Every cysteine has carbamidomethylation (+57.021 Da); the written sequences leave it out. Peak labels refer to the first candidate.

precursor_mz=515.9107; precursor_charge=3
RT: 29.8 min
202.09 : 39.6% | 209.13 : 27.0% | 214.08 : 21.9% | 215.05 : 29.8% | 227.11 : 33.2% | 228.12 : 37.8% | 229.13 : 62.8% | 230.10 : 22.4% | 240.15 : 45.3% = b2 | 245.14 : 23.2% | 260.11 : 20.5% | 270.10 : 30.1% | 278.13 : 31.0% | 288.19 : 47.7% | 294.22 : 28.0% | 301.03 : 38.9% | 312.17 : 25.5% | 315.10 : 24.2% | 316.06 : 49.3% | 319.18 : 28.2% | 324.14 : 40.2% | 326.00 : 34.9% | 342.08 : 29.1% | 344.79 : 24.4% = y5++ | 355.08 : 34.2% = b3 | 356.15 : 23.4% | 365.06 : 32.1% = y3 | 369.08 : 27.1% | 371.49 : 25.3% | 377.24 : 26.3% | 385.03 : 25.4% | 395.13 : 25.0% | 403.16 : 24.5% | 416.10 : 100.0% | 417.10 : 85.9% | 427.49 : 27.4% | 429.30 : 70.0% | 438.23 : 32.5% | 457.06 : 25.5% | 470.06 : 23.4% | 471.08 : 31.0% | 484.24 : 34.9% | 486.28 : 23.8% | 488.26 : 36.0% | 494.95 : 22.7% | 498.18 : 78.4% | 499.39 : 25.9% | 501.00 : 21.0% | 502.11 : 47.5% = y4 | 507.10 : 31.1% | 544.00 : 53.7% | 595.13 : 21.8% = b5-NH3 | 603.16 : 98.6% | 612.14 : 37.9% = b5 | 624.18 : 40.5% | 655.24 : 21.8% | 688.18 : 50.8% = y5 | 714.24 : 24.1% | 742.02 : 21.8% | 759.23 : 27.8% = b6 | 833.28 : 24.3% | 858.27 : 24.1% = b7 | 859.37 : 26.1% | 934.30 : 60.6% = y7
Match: (-17.03)-QKDEQFVWHAM(+15.99)K (99%)
Theoretical neutral mass: 1544.7082 Da; Explained intensity: 18%; Protein's organism: Bacillus subtilis; Order not shown by the fragments: Q1-K2, E4-Q5, A10-K12

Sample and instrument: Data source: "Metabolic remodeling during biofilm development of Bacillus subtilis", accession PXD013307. Derived from Bacillus subtilis subsp. subtilis NCIB 3610 = ATCC 6051 = DSM 10. Sample details: strain: NCIB 3610; material: pellicle biofilm cells; time: 32 h. The digestion used trypsin. The data were collected using HCD fragmentation. Fragment masses are of low resolution, good to about 0.5 m/z.